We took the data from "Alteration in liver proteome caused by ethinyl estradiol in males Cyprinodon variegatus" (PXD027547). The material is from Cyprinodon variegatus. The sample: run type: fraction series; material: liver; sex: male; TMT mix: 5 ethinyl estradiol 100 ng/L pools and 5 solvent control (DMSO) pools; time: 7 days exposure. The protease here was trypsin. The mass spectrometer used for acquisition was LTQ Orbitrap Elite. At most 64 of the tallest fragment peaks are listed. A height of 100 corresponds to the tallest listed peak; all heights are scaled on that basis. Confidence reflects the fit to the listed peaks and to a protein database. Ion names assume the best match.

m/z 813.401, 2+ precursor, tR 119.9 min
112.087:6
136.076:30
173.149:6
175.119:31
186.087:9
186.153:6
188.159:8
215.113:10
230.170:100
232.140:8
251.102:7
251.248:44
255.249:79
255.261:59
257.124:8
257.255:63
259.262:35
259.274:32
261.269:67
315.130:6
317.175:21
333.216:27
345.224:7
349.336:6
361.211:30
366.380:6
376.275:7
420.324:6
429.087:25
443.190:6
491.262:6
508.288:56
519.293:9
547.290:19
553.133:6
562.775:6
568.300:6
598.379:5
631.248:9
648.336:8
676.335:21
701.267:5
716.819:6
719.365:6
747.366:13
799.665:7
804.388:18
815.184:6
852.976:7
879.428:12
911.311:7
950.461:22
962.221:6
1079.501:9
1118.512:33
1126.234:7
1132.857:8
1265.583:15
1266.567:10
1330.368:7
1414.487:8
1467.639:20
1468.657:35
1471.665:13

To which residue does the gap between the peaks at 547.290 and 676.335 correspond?
The gap amounts to 129.045; the matching residue is glutamate (E) at residue mass 129.043.

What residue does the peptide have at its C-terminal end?
Arginine, i.e. R.

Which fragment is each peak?
mz,ion
112.087,imm. R-NH3
136.076,imm. Y
175.119,y1
215.113,y2-NH3
230.170,cleaved tag
232.140,y2
257.124,int. AGQ
315.130,int. QAD
333.216,a1
345.224,y3
361.211,b1
491.262,y4-NH3
508.288,y4
519.293,a2
547.290,b2
648.336,a3
676.335,b3
747.366,b4
804.388,b5
879.428,y8
950.461,y9
1079.501,y10
1118.512,b8
1265.583,y11

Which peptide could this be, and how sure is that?
(tmt)-MWEAGQADYLGR
Conf.: confident

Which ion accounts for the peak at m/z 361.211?
m/z 361.211: b1, the first residue (M), charge 1+.

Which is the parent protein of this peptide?
glycogenin glucosyltransferase (A0A3Q2D9U7), residues 436 to 447.

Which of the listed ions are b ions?
b1, b2, b3, b4, b5 and b8.